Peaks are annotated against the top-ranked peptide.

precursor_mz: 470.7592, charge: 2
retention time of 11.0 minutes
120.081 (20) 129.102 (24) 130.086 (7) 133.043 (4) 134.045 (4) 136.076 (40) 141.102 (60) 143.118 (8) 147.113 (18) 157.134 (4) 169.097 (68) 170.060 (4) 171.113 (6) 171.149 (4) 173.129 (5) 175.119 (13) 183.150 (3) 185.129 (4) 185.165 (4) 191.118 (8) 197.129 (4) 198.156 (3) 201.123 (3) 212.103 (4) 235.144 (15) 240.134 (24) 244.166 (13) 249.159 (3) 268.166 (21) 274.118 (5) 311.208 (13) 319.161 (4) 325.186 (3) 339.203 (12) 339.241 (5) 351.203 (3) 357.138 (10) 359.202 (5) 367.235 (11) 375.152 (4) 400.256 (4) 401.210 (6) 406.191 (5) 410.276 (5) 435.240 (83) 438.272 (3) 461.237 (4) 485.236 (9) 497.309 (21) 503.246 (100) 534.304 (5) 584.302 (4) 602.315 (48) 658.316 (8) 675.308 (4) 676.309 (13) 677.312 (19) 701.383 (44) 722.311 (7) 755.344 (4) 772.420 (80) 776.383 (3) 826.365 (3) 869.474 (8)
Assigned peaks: 147.113 y1 +K; 319.161 y3 +GD; 406.191 y4 +S; 503.246 y5 +P; 602.315 y6 +V; 701.383 y7 +V; 772.420 y8 +A; 869.474 y9 +P; 435.240 y9++; 169.097 b2 +AP; 240.134 b3 +A; 339.203 b4 +V; 438.272 b5 +V; 129.102 y1-H2O; 130.086 y1-NH3; 485.236 y5-H2O; 584.302 y6-H2O; 141.102 a2; 311.208 a4; 410.276 a5; 143.118 int. AV-CO; 171.113 int. AV; 197.129 int. VP; 268.166 int. PAV; 357.138 int. PSGD; 367.235 int. PAVV
Interpretation: APAVVPSGDK (secure)
Mods: none
Calculated monoisotopic mass: 939.5025 Da
Precursor error: +1.4 ppm
Bonds covered: 8 of 9
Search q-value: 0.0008
Specificity: one end was not made by the enzyme

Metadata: Digestion was done with trypsin. Fragmentation method: HCD.